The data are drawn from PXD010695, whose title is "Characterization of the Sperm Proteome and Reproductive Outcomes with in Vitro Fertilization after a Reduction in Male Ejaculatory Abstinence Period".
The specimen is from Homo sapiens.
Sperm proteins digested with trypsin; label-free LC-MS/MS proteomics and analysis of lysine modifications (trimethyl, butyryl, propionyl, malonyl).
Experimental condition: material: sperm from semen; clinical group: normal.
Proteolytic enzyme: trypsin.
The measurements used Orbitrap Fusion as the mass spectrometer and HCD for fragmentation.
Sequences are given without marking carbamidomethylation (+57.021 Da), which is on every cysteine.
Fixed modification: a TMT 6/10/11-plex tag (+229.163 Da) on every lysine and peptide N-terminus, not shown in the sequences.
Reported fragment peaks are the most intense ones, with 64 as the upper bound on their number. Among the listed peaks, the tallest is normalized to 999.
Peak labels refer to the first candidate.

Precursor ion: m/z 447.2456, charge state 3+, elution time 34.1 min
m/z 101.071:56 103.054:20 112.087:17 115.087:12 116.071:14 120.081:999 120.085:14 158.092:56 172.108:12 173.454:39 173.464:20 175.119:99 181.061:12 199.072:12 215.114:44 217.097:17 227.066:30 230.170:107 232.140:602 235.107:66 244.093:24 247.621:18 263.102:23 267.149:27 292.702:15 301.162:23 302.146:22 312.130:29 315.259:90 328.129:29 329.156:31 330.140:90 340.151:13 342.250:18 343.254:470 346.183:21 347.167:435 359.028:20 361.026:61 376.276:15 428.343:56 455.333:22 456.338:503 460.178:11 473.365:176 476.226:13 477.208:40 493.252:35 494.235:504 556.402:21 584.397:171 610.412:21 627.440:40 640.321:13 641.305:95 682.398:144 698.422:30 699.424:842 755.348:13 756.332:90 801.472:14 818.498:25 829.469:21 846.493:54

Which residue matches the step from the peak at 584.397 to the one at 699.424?
The interval measures 115.027 and matches aspartate (D), residue mass 115.027.

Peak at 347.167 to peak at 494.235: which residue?
The two peaks differ by 147.068; this matches phenylalanine (F), residue mass 147.068.

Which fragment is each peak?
{"imm. Q": 101.071, "imm. R-17": 112.087, "imm. F": 120.081, "y1-17": 158.092, "y1": 175.119, "y2-17": 215.114, "whole tag": 230.170, "y2": 232.140, "DF-28 internal": 235.107, "QD internal": 244.093, "y4^2": 247.621, "DF internal": 263.102, "a1": 315.259, "y3-18": 329.156, "y3-17": 330.140, "b1": 343.254, "y3": 347.167, "a2": 428.343, "b2": 456.338, "y4-18": 476.226, "y4-17": 477.208, "y4": 494.235, "a3": 556.402, "b3": 584.397, "y5": 641.305, "b4-17": 682.398, "b4": 699.424, "y6": 756.332, "a5": 818.498, "b5-17": 829.469, "b5": 846.493}

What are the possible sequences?
LLQDFFN[Deamidated]GR
Est. probability: 99%

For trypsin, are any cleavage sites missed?
The peptide contains none.

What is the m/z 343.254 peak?
At m/z 343.254 the ion is b1, which denotes the first residue (L), charge 1+.

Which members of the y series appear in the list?
y1, y2, y3, y4, y5 and y6.

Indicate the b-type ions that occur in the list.
b1, b2, b3, b4 and b5.